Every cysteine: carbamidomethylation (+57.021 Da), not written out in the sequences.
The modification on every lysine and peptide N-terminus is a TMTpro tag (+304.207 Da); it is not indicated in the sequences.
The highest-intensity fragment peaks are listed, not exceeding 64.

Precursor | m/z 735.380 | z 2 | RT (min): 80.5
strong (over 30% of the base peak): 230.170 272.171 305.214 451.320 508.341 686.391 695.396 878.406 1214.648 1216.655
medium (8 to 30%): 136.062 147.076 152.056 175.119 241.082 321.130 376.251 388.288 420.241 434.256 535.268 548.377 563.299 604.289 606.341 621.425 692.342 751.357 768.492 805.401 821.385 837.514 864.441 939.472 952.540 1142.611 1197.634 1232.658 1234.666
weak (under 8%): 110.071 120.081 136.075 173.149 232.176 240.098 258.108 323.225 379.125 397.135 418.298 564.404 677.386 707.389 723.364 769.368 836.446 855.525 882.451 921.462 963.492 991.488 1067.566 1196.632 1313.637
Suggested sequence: DDS[+79.9663]FLGK, probability 0.99
Modifications: phosphorylation on S3
Matched intensity: 34%
Backbone bonds with an ion: 6 of 6
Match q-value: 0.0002
Source protein: Alpha-parvin (Parva, Q9EPC1)
Position in protein: 26-32
Annotation: imm F at 120.081, intact tag at 305.214, b1+ at 420.241, y1+ at 451.320, y2+ at 508.341, b2+ at 535.268, b3-H3PO4+ at 604.289, y3+ at 621.425, p-H3PO4++ at 686.391, b4-H3PO4+ at 751.357, y4+ at 768.492, y5-H3PO4+ at 837.514, b5-H3PO4+ at 864.441, b6-H3PO4+ at 921.462, y6-H3PO4+ at 952.540

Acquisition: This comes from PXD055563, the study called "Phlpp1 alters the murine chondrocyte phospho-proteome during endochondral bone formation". Biological source: Mus musculus. Conditions of this sample: material: chondrocytes; extract: phosphopeptide enriched (Fe-NTA); fraction: 06. Proteins were digested with trypsin. Spectrometer: Orbitrap Fusion Lumos.